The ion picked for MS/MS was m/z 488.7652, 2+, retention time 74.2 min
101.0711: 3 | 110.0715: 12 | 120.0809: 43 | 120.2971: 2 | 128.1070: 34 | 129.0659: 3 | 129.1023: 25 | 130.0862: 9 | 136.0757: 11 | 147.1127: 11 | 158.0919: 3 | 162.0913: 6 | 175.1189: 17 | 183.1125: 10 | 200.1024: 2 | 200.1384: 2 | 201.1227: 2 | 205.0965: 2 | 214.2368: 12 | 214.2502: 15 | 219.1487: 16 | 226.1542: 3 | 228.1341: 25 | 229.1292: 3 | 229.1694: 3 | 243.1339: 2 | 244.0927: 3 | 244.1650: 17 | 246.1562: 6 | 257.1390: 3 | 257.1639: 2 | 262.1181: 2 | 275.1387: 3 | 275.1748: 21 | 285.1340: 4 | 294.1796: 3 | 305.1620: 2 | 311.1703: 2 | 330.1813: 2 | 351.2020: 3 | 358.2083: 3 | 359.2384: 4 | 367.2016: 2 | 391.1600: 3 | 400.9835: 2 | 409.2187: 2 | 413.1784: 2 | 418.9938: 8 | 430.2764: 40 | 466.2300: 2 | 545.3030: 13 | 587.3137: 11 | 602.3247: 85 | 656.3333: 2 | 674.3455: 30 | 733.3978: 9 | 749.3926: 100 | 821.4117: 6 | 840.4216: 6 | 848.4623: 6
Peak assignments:
175.1189: y1
246.1562: y2
359.2384: y3
430.2764: y4
545.3030: y5
602.3247: y6
749.3926: y7
848.4623: y8
129.0659: b2
228.1341: b3
158.0919: y1-17
229.1292: y2-17
101.0711: a2
200.1384: a3
205.0965: int FG
244.0927: int GDA
391.1600: int FGDA
120.0809: Imm-F
Interpretation: GAVFGDAIAR, 0.99
Elemental formula: C43H69N13O13
Monoisotopic mass: 975.5138 Da
From protein: Arginine--tRNA ligase (argS, B9L8B8)
Protein positions: 124-133
Precursor neutral mass: 975.516 Da
Residues whose order the peaks leave open: G1-A2

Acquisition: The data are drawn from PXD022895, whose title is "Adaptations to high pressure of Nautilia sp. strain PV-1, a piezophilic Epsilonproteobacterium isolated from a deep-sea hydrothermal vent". Sample species: Nautilia sp. PV-1. Sample details: strain: PV-1; material: cells; genome: NZ_CP026530. Peptides were generated by digestion with trypsin. Source instrument: Q Exactive HF.